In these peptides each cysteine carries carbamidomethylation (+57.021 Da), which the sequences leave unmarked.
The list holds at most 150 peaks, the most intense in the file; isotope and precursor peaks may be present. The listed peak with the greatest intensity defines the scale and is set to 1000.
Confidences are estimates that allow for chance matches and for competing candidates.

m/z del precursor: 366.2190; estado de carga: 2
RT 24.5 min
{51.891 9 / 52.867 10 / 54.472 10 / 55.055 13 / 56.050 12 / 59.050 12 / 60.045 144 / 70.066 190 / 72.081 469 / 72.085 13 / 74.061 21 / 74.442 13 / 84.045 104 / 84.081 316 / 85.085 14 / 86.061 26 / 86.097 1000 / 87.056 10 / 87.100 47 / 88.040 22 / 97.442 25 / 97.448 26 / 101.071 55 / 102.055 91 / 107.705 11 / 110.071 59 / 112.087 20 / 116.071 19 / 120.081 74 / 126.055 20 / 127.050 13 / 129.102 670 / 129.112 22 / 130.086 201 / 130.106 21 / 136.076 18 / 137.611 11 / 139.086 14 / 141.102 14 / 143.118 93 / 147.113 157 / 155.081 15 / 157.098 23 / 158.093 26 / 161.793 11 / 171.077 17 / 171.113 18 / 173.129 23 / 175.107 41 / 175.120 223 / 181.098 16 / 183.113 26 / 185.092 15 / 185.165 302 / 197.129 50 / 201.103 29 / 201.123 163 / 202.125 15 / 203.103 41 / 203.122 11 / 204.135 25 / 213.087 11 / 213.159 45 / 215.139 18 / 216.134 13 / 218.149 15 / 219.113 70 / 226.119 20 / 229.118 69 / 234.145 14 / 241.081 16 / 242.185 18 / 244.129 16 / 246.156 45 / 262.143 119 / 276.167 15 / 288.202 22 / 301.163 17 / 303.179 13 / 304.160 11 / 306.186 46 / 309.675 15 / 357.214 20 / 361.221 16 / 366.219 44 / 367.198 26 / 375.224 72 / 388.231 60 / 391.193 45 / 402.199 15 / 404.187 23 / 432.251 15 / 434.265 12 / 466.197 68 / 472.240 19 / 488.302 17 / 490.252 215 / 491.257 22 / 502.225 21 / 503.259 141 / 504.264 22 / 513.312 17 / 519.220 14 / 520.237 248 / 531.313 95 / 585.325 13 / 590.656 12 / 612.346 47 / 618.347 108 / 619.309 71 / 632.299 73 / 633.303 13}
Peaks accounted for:
| m/z | ion |
|---|---|
| 60.045 | a1 |
| 72.081 | immonium V |
| 84.081 | immonium K-NH3 |
| 85.085 | immonium K-NH3 iso1 |
| 86.097 | immonium L/I |
| 87.100 | immonium L/I iso1 |
| 88.040 | immonium D |
| 129.102 | y1-H2O |
| 130.086 | y1-NH3 |
| 130.106 | y1-H2O iso1 |
| 147.113 | y1 |
| 173.129 | a2 |
| 183.113 | b2-H2O |
| 201.123 | b2 |
| 202.125 | b2 iso1 |
| 244.129 | y2-H2O |
| 262.143 | y2 |
| 357.214 | b4 |
| 366.219 | precursor^2+ |
| 375.224 | y3 |
| 531.313 | y5 |
| 585.325 | b6 |
Leading candidate: SLVGLDK
Match probability: 95%
Mods: none
Monoisotopic mass: 730.4225 Da
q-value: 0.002
Protein match: Rab11 family-interacting protein 2 (Rab11fip2, G3XA57)
Residues: 90-96
Species: Mus musculus
Order not shown by the fragments: S1-L2, V3-G4

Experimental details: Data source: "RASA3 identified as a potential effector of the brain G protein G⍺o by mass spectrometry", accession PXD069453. Sample organism: Mus musculus. Conditions of this sample: material: whole brain lysate immunoprecipitate; treatment: control IgG IP; extract: gel plug in-gel tryptic digest. The proteins underwent trypsin digestion. Data were collected with HCD fragmentation on Q Exactive Plus.